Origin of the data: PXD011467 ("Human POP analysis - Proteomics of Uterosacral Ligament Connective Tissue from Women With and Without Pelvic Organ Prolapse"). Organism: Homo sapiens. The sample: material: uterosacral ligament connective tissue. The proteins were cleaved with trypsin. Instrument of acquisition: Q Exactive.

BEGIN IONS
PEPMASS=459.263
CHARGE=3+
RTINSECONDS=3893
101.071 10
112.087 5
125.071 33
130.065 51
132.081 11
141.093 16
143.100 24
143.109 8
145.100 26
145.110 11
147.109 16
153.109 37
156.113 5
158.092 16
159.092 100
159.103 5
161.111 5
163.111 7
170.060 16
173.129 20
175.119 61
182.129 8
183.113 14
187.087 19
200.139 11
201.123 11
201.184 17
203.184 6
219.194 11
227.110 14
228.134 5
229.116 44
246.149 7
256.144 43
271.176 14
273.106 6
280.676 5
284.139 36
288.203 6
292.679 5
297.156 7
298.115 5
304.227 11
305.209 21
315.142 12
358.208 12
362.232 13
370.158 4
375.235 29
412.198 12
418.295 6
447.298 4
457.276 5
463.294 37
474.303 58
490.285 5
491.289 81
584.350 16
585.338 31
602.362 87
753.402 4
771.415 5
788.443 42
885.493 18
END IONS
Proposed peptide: [iTRAQ8plex]-WPWQVSLR
Match confidence: very strong
Other contenders: none
Modified residues: an iTRAQ 8-plex tag on the N-terminus
Elemental formula: C59[13C]7H98N17[15N]O14
Explained intensity: 62%
Cleavages seen: 7 of 7
Precursor neutral mass: 1374.767 Da
Fragment annotation:
* 101.071 = imm(Q)
* 112.087 = imm(R-NH3)
* 158.092 = y(1)-NH3
* 159.092 = imm(W)
* 173.129 = internal SL-CO
* 175.119 = y(1)
* 183.113 = internal SL-H2O
* 200.139 = internal QV-CO
* 201.123 = internal SL
* 228.134 = internal QV
* 256.144 = internal PW-CO
* 271.176 = y(2)-NH3
* 284.139 = internal PW
* 288.203 = y(2)
* 292.679 = y(5)-H2O++
* 315.142 = internal WQ
* 358.208 = y(3)-NH3
* 375.235 = y(3)
* 412.198 = internal PWQ
* 457.276 = y(4)-NH3
* 463.294 = a(1)
* 474.303 = y(4)
* 491.289 = b(1)
* 584.350 = y(5)-H2O
* 585.338 = y(5)-NH3
* 602.362 = y(5)
* 771.415 = y(6)-NH3
* 788.443 = y(6)
* 885.493 = y(7)